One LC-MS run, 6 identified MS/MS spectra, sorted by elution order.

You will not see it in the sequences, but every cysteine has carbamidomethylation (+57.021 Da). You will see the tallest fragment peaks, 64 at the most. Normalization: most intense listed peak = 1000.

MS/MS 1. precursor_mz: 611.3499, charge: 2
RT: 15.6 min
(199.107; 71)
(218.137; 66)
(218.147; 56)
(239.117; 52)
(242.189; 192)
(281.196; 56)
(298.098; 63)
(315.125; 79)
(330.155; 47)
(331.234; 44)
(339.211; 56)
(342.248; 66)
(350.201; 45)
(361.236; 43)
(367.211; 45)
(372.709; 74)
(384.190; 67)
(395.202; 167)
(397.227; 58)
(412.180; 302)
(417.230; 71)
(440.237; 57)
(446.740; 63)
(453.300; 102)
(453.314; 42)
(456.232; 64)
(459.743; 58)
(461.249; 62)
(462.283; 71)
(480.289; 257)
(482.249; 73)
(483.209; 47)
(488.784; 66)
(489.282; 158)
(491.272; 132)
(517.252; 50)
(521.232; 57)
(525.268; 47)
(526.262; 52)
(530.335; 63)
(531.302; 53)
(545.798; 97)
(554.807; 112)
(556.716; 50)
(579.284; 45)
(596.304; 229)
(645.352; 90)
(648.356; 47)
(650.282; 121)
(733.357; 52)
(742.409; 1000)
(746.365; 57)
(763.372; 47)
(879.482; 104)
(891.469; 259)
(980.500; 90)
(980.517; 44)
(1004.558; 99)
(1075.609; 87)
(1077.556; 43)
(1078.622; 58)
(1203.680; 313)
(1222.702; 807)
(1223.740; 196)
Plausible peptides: {"LKTHPNAEIAK": "99%"}
Calculated monoisotopic mass: 1220.6877 Da | Bond coverage: 8 of 10
Peaks accounted for: 218.147 (y2) | 242.189 (b2) | 331.234 (y3) | 367.211 (internal-KTH) | 372.709 (b7-H2O²⁺) | 412.180 (internal-PNAE) | 440.237 (y8²⁺) | 462.283 (b4-H2O) | 480.289 (b4) | 482.249 (y9-NH3²⁺) | 525.268 (internal-PNAEI) | 545.798 (y10-H2O²⁺) | 554.807 (y10²⁺) | 596.304 (internal-PNAEIA) | 645.352 (y6) | 742.409 (y7) | 879.482 (y8) | 891.469 (b8) | 980.517 (y9) | 1004.558 (b9) | 1075.609 (b10)

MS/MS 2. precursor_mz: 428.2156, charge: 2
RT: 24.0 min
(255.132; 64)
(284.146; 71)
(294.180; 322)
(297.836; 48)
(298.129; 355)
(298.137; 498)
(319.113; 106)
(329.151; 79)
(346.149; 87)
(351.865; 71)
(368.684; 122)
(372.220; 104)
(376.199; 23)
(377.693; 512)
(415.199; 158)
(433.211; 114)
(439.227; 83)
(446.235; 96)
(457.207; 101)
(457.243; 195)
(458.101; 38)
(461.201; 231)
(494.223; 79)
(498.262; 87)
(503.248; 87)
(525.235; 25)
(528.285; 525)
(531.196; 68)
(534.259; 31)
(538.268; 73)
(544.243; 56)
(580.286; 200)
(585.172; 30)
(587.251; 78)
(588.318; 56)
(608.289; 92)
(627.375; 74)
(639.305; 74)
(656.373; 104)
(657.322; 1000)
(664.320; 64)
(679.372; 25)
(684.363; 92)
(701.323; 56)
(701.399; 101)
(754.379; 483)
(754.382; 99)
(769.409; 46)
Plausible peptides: {"TPEAYFK": "99%"}
Calculated monoisotopic mass: 854.4174 Da | Bond coverage: 5 of 6
Peaks accounted for: 294.180 (y2) | 298.137 (internal-PEA) | 368.684 (y6-H2O²⁺) | 377.693 (y6²⁺) | 457.243 (y3) | 461.201 (internal-PEAY) | 528.285 (y4) | 544.243 (b5-H2O) | 639.305 (y5-H2O) | 657.322 (y5) | 754.379 (y6)

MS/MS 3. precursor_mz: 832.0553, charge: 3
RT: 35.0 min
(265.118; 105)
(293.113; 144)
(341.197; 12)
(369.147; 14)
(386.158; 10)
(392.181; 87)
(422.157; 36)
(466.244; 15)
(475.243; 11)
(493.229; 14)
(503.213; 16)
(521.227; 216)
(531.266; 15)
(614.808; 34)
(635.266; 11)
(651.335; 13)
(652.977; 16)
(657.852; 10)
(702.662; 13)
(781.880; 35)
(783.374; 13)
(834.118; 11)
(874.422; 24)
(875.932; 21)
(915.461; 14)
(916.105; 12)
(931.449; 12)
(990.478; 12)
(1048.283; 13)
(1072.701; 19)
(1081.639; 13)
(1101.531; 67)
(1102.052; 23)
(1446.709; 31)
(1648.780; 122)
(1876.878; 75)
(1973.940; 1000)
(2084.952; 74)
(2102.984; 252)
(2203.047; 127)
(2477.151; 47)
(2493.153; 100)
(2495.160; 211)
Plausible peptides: {"YEVEPEVSDFAPAEPSRPMSTR": "90%"}
Calculated monoisotopic mass: 2493.1482 Da | Bond coverage: 9 of 21
Peaks accounted for: 265.118 (a2) | 293.113 (b2) | 392.181 (b3) | 466.244 (y8²⁺) | 493.229 (a4) | 503.213 (b4-H2O) | 521.227 (b4) | 614.808 (y11²⁺) | 874.422 (y16²⁺) | 1101.531 (y20²⁺) | 1446.709 (y13) | 1648.780 (y15) | 1876.878 (y17) | 1973.940 (y18) | 2084.952 (y19-H2O) | 2102.984 (y19)

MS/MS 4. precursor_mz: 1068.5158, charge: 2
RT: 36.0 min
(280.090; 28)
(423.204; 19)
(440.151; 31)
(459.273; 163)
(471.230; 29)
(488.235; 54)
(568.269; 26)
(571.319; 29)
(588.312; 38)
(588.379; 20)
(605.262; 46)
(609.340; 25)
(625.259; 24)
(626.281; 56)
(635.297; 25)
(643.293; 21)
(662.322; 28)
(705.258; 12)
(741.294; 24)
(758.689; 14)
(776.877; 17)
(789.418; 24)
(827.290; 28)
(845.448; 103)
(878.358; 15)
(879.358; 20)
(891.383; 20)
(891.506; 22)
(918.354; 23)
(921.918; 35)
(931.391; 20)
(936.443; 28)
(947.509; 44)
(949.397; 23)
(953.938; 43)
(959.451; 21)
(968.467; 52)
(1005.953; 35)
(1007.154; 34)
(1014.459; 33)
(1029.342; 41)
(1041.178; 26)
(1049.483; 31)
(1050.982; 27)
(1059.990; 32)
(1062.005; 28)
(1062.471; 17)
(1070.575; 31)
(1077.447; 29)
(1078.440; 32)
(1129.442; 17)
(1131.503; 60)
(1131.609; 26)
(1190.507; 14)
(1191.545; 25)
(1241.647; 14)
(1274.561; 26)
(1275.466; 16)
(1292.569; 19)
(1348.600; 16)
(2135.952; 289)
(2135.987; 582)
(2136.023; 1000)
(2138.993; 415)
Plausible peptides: {"LSTADECTAQLTGSIEGNIR": "90%"}
Calculated monoisotopic mass: 2135.0165 Da | Bond coverage: 9 of 19
Peaks accounted for: 459.273 (y4) | 488.235 (b5) | 588.312 (y5) | 845.448 (y8) | 878.358 (b8) | 931.391 (b9-H2O) | 949.397 (b9) | 959.451 (y18-H2O²⁺) | 968.467 (y18²⁺) | 1059.990 (parent-NH3²⁺) | 1077.447 (b10) | 1241.647 (y12-NH3) | 1274.561 (b12-NH3) | 1348.600 (b13) | 2136.023 (parent)

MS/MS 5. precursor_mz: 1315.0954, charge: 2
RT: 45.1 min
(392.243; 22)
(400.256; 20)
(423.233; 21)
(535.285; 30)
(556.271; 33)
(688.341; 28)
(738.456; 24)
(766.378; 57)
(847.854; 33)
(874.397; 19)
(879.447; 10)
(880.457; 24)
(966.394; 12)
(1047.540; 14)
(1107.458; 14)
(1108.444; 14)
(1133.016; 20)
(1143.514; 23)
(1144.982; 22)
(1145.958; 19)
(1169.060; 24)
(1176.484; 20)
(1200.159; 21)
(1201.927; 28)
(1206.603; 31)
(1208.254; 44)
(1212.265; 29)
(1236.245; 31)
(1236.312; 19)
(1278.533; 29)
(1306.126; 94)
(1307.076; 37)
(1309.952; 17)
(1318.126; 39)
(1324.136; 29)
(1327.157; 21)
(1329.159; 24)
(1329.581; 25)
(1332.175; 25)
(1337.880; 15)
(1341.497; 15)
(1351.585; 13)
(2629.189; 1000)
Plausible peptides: {"MLVTENGCSDPFSSGPAILDDTFR": "90%"}
Calculated monoisotopic mass: 2628.1836 Da | Bond coverage: 8 of 23
Peaks accounted for: 423.233 (y3) | 556.271 (b5-H2O) | 688.341 (b6) | 766.378 (y6) | 879.447 (y7) | 1047.540 (y9) | 1107.458 (b10) | 1143.514 (y21²⁺) | 1306.126 (parent-H2O²⁺) | 1351.585 (b12)

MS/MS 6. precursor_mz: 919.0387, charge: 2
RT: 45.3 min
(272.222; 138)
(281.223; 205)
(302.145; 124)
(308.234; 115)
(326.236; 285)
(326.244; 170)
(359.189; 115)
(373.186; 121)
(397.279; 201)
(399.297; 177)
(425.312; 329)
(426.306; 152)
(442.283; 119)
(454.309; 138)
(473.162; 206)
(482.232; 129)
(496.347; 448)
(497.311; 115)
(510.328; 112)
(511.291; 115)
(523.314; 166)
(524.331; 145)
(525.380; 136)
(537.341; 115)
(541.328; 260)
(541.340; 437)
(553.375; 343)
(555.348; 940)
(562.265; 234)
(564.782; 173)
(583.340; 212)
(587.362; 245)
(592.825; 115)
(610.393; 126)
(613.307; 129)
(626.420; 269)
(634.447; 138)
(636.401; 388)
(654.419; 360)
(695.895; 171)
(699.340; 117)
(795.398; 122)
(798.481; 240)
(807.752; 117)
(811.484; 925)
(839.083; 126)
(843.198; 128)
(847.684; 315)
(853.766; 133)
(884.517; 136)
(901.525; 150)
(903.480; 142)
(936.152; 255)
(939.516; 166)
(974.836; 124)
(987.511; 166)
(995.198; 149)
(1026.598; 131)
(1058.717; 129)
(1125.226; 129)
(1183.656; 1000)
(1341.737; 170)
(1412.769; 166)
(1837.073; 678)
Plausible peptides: {"LLVVAGTPFGAPGAANLLR": "90%"}
Calculated monoisotopic mass: 1836.0622 Da | Bond coverage: 6 of 18
Peaks accounted for: 308.234 (b3-H2O) | 326.244 (b3) | 373.186 (internal-PFGA) | 425.312 (b4) | 496.347 (b5) | 525.380 (a6) | 553.375 (b6) | 626.420 (a7) | 636.401 (b7-H2O) | 654.419 (b7) | 811.484 (y8) | 1026.598 (b11) | 1183.656 (y12) | 1341.737 (y14) | 1412.769 (y15) | 1837.073 (parent)

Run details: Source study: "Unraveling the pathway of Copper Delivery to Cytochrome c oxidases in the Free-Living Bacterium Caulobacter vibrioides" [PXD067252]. Sampled organism(s): Caulobacter vibrioides NA1000. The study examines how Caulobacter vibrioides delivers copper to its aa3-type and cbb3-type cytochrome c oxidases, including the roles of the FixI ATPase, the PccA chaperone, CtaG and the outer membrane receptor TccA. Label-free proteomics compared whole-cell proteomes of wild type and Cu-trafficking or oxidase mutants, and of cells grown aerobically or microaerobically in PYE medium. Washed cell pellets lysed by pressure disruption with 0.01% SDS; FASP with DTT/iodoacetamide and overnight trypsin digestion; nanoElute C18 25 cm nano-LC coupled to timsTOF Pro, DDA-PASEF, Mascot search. Protease used: trypsin. Mass spectrometer used: timsTOF Pro.